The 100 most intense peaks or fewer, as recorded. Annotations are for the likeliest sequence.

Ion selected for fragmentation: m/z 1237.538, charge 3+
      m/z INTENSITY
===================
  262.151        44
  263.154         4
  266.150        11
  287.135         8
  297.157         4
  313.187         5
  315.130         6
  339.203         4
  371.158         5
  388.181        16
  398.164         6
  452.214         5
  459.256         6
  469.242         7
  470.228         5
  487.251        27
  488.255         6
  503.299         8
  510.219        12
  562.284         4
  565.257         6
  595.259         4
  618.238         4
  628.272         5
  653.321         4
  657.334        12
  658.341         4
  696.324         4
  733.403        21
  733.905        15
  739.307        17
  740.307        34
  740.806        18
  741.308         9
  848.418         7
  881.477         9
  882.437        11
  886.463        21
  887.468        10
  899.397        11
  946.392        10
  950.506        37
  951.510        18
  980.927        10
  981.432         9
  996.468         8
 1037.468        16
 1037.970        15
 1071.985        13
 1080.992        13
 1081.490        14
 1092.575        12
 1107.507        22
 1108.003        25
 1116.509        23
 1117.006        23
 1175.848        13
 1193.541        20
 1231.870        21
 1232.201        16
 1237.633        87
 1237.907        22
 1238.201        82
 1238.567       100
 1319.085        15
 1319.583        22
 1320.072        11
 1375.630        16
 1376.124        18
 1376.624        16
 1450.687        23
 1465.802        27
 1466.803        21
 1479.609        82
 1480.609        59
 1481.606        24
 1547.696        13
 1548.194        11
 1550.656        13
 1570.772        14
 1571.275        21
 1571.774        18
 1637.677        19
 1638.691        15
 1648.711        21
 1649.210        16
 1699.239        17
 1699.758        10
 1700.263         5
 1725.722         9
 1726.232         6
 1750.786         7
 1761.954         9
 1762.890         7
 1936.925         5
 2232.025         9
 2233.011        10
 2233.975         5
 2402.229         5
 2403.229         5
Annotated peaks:
262.151 → y2
263.154 → y2+i
287.135 → a4
315.130 → b4
371.158 → PGSE internal
398.164 → b5-H2O
565.257 → y5
618.238 → b7
740.307 → y13^2
740.806 → y13^2+i
741.308 → y13^2+2i
899.397 → b17^2
946.392 → y8
980.927 → b18^2
981.432 → b18^2+i
1037.468 → b19^2
1037.970 → b19^2+i
1071.985 → b20-H2O^2
1080.992 → b20^2
1081.490 → b20^2+i
1107.507 → b21-H2O^2
1108.003 → b21-H2O^2+i
1116.509 → b21^2
1117.006 → b21^2+i
1193.541 → b23^2
1231.870 → p-NH3^3
1232.201 → p-NH3^3+i
1319.085 → y23^2
1319.583 → y23^2+i
1375.630 → y24^2
1376.124 → y24^2+i
1376.624 → y24^2+2i
1479.609 → y13
1480.609 → y13+i
1481.606 → y13+2i
1550.656 → y14
1637.677 → y15
1638.691 → y15+i
1750.786 → y16
2232.025 → b21
2233.011 → b21+i
Peptide call: ADGATSDDLDLHDDRLSYLSAPGSEYSMYSTDSR
Confidence: 0.90
Modifications: none
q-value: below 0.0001
Protein match: Tight junction protein 1 (Tjp1, P39447)
Neutral mass: 3709.592 Da

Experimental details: The sample was taken from Mus musculus. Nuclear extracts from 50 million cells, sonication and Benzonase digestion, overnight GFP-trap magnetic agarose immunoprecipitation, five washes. Experimental condition: material: nuclear extract; extract: GFP-trap immunoprecipitate. Enzyme used for proteolysis: trypsin. Mass spectrometer: Q Exactive HF-X. Fragmentation method: HCD.